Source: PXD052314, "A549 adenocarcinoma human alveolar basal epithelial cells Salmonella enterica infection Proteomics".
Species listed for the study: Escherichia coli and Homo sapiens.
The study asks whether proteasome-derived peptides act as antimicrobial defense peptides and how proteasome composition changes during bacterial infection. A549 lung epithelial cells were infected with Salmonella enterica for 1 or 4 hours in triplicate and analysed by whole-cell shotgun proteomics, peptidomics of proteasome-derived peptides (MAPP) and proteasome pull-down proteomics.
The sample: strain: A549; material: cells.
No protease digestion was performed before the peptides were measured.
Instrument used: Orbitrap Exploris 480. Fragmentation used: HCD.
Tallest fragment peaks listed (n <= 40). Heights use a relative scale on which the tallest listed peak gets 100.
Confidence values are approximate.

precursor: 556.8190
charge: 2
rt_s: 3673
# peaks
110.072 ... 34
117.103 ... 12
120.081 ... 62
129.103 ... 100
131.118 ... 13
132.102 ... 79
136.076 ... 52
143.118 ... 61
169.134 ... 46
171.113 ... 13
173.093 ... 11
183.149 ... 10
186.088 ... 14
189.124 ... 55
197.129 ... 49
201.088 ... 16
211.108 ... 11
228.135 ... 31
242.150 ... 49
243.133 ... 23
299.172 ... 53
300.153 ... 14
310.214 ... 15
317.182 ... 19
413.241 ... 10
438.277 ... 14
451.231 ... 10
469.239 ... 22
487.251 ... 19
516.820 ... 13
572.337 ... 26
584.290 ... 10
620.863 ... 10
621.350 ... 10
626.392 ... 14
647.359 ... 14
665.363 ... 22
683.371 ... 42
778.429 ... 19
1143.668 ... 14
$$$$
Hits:
  VQGTTPVLQGL [99%]
Precursor mass error: -0.2 ppm
Taxon: Homo sapiens
Residues whose order the peaks leave open: V1-Q2, G3-T5, P6-V7
Assigned peaks: 132.102 = y1 | 171.113 = y2-H2O | 189.124 = y2 | 211.108 = b2-NH3 | 228.135 = b2 | 299.172 = y3-H2O | 300.153 = y3-NH3 | 310.214 = internal PVL | 317.182 = y3 | 413.241 = y4-NH3 | 469.239 = b5-H2O | 487.251 = b5 | 626.392 = y6 | 665.363 = b7-H2O | 683.371 = b7